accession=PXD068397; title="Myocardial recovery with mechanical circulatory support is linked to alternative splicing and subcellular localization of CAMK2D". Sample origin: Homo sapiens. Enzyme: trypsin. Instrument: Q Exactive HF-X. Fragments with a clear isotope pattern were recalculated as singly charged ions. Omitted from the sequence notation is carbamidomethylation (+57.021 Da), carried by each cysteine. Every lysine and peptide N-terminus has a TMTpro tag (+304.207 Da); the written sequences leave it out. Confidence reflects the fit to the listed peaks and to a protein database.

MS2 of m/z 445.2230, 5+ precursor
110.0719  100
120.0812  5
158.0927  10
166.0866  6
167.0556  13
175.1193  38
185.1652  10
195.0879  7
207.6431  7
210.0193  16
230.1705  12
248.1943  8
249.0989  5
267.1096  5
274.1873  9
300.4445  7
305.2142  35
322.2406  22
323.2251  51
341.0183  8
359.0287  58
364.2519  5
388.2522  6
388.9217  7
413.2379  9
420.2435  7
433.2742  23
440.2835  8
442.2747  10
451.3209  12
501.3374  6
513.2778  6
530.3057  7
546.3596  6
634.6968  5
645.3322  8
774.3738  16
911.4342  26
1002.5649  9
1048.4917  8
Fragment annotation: 175.12 = y1 +R, 274.19 = y2 +V, 530.31 = y4 +QQ, 645.33 = y5 +D, 774.37 = y6 +E, 911.43 = y7 +H, 1048.49 = y8 +H, 433.27 = b1 +Q, 546.36 = b2 +L, 158.09 = y1-NH3, 513.28 = y4-NH3, 249.10 = int(HE-H2O), 267.11 = int(HE), 110.07 = immonium H, 305.21 = intact tag
Sequence: QLVM[+15.9949]NHMHHEDQQVR (favoured); or QLVMNHM[+15.9949]HHEDQQVR (outside chance)
Species: Homo sapiens